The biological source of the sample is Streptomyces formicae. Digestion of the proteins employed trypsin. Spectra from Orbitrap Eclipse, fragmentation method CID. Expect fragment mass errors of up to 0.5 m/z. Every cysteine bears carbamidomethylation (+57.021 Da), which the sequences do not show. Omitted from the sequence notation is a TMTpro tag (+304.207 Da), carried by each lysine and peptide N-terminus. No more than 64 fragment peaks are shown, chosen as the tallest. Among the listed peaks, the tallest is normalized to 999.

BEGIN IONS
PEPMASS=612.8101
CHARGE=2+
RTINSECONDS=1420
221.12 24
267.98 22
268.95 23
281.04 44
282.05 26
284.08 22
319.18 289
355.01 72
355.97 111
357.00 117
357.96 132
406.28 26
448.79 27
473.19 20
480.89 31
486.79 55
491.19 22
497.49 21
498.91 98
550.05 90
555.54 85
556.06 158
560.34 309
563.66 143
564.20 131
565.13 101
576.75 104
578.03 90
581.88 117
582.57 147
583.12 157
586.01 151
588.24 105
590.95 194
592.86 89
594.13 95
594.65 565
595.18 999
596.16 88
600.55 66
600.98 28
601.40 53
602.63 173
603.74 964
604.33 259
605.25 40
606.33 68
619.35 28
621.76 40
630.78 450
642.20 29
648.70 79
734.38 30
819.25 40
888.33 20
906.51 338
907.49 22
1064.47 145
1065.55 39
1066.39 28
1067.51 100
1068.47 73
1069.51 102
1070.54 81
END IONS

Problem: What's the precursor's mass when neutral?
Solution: That works out to 1223.606 Da: (m/z − 1.00728) × 2.

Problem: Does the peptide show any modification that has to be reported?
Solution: No reportable modification.

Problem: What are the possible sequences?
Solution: TAEQGDGSR
Confidence in the match: highly likely, 95%

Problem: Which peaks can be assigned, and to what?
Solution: 319.18 [y3 +GSR], 491.19 [y5 +GD], 619.35 [y6 +Q], 819.25 [y8 +AE], 406.28 [b1 +T], 606.33 [b3 +AE], 734.38 [b4 +Q], 906.51 [b6 +GD], 473.19 [y5-H2O], 588.24 [b3-H2O], 888.33 [b6-H2O], 603.74 [parent-H2O²⁺], 907.49 [b6+i]

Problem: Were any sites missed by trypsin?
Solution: None were missed.

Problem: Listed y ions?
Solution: y3, y5, y6 and y8.

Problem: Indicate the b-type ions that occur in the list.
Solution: b1, b3, b4 and b6.